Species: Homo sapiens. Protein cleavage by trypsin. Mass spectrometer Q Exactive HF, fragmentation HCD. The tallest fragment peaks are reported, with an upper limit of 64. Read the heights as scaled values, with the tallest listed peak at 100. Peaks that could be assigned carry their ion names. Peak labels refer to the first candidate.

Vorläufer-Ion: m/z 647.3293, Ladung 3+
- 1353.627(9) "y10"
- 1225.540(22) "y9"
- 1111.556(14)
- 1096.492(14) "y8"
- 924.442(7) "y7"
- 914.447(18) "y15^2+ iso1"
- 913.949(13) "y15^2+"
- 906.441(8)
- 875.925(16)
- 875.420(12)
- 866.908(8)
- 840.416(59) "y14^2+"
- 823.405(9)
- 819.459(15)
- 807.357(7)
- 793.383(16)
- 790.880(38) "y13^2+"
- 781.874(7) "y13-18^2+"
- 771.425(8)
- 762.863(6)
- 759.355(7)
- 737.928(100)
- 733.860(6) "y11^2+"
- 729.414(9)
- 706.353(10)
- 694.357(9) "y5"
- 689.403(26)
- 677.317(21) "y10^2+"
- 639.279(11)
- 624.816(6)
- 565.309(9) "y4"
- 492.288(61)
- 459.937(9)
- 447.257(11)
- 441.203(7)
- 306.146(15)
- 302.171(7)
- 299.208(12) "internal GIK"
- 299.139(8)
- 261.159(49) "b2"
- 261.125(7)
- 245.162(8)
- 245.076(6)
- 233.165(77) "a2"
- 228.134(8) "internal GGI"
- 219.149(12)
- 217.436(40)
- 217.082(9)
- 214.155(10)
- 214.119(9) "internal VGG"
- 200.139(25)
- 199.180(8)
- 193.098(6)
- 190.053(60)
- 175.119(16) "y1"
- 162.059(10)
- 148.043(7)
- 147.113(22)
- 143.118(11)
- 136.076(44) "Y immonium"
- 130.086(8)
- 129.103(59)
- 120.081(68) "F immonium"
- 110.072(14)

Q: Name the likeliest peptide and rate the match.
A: IFVGGIKED(cam)TEEYNLR
Estimated confidence: 0.85